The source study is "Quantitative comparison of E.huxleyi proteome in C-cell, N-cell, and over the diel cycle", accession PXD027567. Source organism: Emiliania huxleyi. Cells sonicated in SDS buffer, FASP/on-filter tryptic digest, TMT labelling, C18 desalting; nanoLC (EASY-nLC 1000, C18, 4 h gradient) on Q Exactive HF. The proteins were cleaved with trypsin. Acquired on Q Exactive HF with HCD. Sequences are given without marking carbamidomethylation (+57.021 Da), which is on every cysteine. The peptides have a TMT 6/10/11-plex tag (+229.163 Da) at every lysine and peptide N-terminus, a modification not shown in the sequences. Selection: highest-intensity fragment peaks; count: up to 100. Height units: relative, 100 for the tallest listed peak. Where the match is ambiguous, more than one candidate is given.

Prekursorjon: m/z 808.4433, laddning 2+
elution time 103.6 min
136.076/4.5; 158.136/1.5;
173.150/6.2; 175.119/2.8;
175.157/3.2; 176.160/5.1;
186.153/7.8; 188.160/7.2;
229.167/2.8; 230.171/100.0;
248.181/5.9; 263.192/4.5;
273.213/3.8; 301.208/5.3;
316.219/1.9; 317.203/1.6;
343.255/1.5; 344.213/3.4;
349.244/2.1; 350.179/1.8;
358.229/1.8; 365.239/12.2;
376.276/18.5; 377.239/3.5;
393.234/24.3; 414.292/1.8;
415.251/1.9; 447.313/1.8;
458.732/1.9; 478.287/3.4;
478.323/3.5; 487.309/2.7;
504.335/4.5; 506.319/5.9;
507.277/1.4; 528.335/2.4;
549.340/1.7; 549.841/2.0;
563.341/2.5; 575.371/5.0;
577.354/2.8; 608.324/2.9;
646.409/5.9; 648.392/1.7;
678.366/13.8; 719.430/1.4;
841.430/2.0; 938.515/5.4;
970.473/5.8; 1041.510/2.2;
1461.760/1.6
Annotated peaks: 376.28 is y1, 504.34 is y2, 575.37 is y3, 646.41 is y4, 938.52 is y6, 393.23 is b1, 506.32 is b2, 563.34 is b3, 678.37 is b4, 841.43 is b5, 970.47 is b6, 1041.51 is b7, 487.31 is y2-NH3, 365.24 is a1, 478.32 is a2, 136.08 is Y immonium, 230.17 is whole tag
Candidate peptides:
* YLGDYEAAQK, very high
Mods: only the fixed ones; Formula: C68[13C]8H116N14[15N]2O22; Precursor mass error: +3.8 ppm; Backbone bonds with an ion: 9 of 9; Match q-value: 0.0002; Protein: Hsp70-interacting protein N-terminal domain-containing protein (EMIHUDRAFT_447541, R1G853); Location: 216-225; Observed mass: 1614.872 Da; Order not fixed by the main ion series: none